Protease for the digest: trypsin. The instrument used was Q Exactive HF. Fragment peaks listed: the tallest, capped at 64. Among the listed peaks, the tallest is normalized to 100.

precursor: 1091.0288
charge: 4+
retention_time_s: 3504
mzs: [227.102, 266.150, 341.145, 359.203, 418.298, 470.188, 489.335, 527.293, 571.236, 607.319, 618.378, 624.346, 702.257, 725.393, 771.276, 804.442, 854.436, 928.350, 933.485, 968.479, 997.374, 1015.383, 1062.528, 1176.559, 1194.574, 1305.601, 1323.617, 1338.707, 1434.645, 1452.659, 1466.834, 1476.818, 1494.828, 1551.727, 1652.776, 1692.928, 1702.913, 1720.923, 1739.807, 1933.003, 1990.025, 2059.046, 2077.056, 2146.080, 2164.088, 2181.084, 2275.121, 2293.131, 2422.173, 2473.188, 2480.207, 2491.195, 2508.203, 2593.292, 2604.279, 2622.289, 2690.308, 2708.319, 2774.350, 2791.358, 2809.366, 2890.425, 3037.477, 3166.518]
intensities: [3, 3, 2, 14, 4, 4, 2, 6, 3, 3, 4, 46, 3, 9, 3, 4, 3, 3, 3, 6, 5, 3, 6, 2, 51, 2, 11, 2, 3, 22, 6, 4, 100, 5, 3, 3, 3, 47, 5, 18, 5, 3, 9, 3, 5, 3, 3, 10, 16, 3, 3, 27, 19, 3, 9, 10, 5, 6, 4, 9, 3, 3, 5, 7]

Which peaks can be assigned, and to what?
359.203 → y3+
527.293 → y5+
624.346 → y6+
725.393 → y7+
854.436 → y8+
968.479 → y9+
1194.574 → y11+
1323.617 → y12+
1452.659 → y13+
1551.727 → y14+
1652.776 → y15+
1739.807 → y16+
418.298 → b1+
489.335 → b2+
618.378 → b3+
804.442 → b5+
933.485 → b6+
1062.528 → b7+
1494.828 → b8+
1720.923 → b10+
1933.003 → b12+
1990.025 → b13+
2077.056 → b14+
2164.088 → b15+
2293.131 → b16+
2422.173 → b17+
2622.289 → b19+
607.319 → y6-NH3+
1176.559 → y11-H2O+
1305.601 → y12-H2O+
1434.645 → y13-H2O+
1476.818 → b8-H2O+
1702.913 → b10-H2O+
2059.046 → b14-H2O+
2146.080 → b15-H2O+
2275.121 → b16-H2O+
2491.195 → b18-H2O+
2604.279 → b19-H2O+
1466.834 → a8+
1692.928 → a10+
227.102 → internal PE
266.150 → internal PPA
341.145 → internal PEN
470.188 → internal EPEN
571.236 → internal PENET

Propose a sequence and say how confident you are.
(tmtpro)-LAEGEEEK(tmtpro)PEPDGSSEESISTVEEPENETPPAPSR
Match probability: 99%

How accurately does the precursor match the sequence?
By calculation the m/z is 1091.0286, which means an error of +0.2 ppm.

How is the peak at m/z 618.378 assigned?
The annotation at m/z 618.378 is b3+, which stands for the first 3 residues (LAE), charge 1+.

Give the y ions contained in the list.
y3, y5, y6, y7, y8, y9, y11, y12, y13, y14, y15 and y16.

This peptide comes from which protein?
Heterochromatin protein 1-binding protein 3 (Hp1bp3, Q6P747), residues 57 to 91.